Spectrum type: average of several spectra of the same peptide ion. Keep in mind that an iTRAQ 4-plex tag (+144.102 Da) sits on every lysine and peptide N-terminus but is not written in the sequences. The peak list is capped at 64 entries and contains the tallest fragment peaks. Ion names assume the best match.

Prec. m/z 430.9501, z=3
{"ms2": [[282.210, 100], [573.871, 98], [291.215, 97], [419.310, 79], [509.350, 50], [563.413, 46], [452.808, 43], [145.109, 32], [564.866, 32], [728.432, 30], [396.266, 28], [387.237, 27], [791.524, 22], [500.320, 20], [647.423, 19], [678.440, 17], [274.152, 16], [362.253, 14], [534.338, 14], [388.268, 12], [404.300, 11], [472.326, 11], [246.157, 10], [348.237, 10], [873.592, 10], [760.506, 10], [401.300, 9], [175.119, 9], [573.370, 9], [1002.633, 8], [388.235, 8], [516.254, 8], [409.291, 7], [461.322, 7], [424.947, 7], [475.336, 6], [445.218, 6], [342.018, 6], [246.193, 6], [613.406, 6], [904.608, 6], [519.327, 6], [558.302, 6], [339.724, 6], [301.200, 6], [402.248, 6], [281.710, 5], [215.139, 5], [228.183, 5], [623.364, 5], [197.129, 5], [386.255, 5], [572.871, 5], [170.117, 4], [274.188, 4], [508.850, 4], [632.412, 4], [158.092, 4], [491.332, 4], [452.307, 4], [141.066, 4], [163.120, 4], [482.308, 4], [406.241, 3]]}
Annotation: 291.215 = y1, 563.413 = y2, 282.210 = y2++, 678.440 = y3, 339.724 = y3++, 791.524 = y4, 396.266 = y4++, 904.608 = y5, 452.808 = y5++, 509.350 = y6++, 274.152 = b1, 387.237 = b2, 500.320 = b3, 613.406 = b4, 728.432 = b5, 274.188 = y1-NH3, 482.308 = b3-H2O, 246.157 = a1, 472.326 = a3, 424.947 = p-H2O+++, 388.235 = internal-DK, 145.109 = tag ion
Proposed sequence: ELILDKK
Probability correct: 99%
Other candidates: none in contention
Formula: C51[13C]9H107N12[15N]3O15
Explained intensity: 55%
Backbone bonds with an ion: 6 of 6
Order taken from the database: none

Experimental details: Species of origin: Plasmodium falciparum. Fragmentation by HCD.